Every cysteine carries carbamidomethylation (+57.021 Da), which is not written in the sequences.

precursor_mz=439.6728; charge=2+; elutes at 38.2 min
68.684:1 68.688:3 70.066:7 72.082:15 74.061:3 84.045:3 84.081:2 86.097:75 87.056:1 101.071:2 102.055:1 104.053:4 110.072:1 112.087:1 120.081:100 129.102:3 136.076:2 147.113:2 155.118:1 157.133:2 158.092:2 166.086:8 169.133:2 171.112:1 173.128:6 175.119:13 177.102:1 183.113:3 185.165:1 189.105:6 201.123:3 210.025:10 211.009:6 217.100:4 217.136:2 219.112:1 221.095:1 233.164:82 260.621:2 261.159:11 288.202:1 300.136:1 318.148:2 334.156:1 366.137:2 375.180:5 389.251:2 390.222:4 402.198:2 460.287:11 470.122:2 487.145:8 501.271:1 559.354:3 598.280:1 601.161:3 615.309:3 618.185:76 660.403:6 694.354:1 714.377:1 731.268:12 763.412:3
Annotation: none
Peptide call: unknown
Neutral mass: 877.331 Da

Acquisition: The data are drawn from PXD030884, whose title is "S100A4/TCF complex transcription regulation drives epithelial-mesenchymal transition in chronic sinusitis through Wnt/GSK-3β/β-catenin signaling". Sample species: Homo sapiens. The sample: material: nasal mucosa tissue; clinical group: chronic rhinosinusitis. The protease used was trypsin. Recorded with HCD fragmentation (instrument: Q Exactive HF).